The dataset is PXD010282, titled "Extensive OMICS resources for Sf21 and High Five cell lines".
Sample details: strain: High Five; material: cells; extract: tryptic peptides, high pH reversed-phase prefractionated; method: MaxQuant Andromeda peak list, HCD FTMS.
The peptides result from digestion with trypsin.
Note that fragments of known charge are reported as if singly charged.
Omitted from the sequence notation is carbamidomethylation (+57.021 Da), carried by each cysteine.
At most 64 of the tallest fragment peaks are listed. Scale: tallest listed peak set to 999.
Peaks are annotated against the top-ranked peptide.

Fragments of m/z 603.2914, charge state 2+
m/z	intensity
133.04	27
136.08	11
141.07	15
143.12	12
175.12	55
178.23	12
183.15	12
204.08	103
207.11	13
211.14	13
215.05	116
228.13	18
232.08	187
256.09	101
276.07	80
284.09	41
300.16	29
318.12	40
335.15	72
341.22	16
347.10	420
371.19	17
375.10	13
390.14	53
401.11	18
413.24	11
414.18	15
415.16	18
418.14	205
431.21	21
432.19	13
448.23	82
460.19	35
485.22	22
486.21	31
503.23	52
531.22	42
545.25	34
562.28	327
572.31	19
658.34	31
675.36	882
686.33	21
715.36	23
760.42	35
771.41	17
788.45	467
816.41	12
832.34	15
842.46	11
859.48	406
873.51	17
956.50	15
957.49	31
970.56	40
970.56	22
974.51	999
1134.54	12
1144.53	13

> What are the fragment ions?
y1 175.12; y2 335.15; y3 448.23; y4 562.28; y5 675.36; y6 788.45; y7 859.48; y8 974.51; y9 1134.54; b2 232.08; b3 347.10; b4 418.14; b5 531.22; y2-NH3 318.12; y3-NH3 431.21; y4-NH3 545.25; y5-NH3 658.34; y6-NH3 771.41; y7-NH3 842.46; y8-H2O 956.50; y8-NH3 957.49; a2 204.08; a4 390.14; a5 503.23; int LN 228.13; int CD 276.07; int ILN 341.22; int DAIL 413.24; int CDAI 460.19; Imm-C(cam) 133.04

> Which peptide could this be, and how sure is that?
ACDAILNLCR
Match confidence: secure, 99%

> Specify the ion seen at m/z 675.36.
The signal at m/z 675.36 corresponds to y5, namely the last 5 residues (LNLCR), charge 1+.

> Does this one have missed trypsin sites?
None present.

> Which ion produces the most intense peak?
m/z 974.51 = y8; the last 8 residues (DAILNLCR), charge 1+.

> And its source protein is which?
Obg-like ATPase 1 (LOC113504457, A0A7E5WPE2, Trichoplusia ni), residues 115 to 124; number of other genes with the same peptide: 1.